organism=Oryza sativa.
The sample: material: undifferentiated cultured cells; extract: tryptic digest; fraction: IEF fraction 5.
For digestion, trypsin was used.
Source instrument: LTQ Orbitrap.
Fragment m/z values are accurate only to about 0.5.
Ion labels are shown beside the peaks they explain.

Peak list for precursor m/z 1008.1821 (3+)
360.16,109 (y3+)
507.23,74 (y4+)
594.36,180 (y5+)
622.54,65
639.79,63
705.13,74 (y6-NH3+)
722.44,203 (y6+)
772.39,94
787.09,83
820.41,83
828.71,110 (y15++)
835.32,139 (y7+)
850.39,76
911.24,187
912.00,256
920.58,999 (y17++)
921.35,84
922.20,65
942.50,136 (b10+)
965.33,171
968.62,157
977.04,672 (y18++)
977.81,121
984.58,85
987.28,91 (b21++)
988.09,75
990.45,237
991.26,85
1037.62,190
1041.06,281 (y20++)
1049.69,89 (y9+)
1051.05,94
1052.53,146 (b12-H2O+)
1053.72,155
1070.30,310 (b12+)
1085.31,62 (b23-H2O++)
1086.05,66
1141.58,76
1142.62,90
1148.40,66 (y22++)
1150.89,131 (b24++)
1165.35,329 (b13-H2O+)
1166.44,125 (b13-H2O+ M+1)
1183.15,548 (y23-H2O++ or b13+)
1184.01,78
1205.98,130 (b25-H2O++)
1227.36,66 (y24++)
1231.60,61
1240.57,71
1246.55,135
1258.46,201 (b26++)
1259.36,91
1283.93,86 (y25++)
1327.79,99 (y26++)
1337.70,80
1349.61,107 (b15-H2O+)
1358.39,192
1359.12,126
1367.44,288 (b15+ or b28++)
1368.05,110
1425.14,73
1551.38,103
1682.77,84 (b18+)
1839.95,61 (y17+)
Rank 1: DGPVSLASNTGALPSPFAGFSTLLQSFANR (confidence 99%)
Mods: none
Chemical formula: C135H208N36O43
Precursor error: +1.6 ppm
Matched intensity: 61%
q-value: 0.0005
Species: Oryza sativa
Neutral mass: 3021.524 Da